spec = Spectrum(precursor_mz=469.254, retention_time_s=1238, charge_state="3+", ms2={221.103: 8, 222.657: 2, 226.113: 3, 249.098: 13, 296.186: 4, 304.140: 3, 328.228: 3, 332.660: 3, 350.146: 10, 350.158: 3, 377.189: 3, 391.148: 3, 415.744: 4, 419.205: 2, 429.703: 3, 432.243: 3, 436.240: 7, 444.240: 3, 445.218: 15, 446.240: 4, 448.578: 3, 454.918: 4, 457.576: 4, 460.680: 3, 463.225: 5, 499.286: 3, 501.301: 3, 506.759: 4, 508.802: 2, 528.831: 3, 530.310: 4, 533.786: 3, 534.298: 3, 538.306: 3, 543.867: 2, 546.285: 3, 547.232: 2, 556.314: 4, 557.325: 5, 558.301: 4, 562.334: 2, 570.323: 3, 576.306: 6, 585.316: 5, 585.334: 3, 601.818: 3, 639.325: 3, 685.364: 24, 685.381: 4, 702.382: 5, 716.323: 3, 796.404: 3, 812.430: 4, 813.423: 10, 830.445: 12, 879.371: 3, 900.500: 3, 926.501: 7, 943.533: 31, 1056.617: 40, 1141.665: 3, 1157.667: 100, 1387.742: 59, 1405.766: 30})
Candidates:
1) [-17.0265]-QHTLLQEELRR - 99%
Matched intensity: 57%
Bonds covered: 7 of 10
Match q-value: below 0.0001
Protein match: Rho guanine nucleotide exchange factor 2 (Arhgef2, Q60875)
Location: 809-819
Fragment assignments:
ion	m/z
y3++ +LRR	222.657
y5+ +EE	702.382
y6+ +Q	830.445
y7+ +L	943.533
y8+ +L	1056.617
y9+ +T	1157.667
y10+++ +H	432.243
b2+ +[-17.0265]-QH	249.098
b3+ +T	350.146
b4+ +L	463.225
b5+ +L	576.306
y4-NH3+	556.314
y5-NH3+	685.364
y6-H2O+	812.430
y6-NH3+	813.423
y7-NH3+	926.501
y9-H2O++	570.323
b4-H2O+	445.218
b5-H2O+	558.301
a2+	221.103

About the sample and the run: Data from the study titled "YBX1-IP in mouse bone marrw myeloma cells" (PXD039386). The sample was sourced from Mus musculus. Proteins interacting with YBX1 were immunoprecipitated from total lysate of mouse bone marrow myeloma cells using a YBX1 antibody and identified by mass spectrometry. Sample details: material: bone marrow myeloma cells; treatment: immunoprecipitation with anti-YBX1 antibody; extract: YBX1 immunoprecipitate, in-gel trypsin digest. For digestion, trypsin was used. The peptide ions were fragmented by CID; the mass spectrometer was Q Exactive HF.